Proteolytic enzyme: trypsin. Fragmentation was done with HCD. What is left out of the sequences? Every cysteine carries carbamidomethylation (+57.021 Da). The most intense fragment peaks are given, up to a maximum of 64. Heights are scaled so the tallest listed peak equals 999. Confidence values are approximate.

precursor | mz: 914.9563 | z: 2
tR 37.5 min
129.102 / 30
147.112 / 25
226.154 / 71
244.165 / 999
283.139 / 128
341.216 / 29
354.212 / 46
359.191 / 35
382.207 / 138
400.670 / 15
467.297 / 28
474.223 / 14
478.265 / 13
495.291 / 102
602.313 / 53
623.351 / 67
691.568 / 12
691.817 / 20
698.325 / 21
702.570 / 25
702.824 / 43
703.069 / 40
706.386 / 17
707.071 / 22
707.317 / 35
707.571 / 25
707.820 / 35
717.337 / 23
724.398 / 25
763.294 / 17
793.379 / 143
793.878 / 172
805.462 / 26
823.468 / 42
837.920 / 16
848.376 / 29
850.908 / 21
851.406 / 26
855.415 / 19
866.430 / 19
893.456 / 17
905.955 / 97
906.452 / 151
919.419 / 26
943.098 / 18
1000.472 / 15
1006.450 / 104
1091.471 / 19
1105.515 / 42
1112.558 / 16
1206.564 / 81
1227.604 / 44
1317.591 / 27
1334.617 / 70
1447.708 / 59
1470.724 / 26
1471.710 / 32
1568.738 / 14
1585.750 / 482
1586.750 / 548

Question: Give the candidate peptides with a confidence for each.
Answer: PGQVIQTVSAMDKDDPK (0.99)

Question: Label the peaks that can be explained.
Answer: y1-18 at 129.102, y1 at 147.112, y2-18 at 226.154, y2 at 244.165, b3 at 283.139, QVI internal at 341.216, a4 at 354.212, y3 at 359.191, b4 at 382.207, a5 at 467.297, y4 at 474.223, b5-17 at 478.265, b5 at 495.291, y5 at 602.313, b6 at 623.351, b7-18 at 706.386, y6 at 717.337, b7 at 724.398, b15^2+ at 793.379, b15^2+ 13C at 793.878, b8-18 at 805.462, b8 at 823.468, y15^2+ at 837.920, y7 at 848.376, y16^2+ at 866.430, parent-18^2+ at 905.955, parent-17^2+ at 906.452, y8 at 919.419, y9 at 1006.450, y10 at 1105.515, y11 at 1206.564, b12 at 1227.604, y12-17 at 1317.591, y12 at 1334.617, y13 at 1447.708, b14 at 1470.724, b15 at 1585.750, b15 13C at 1586.750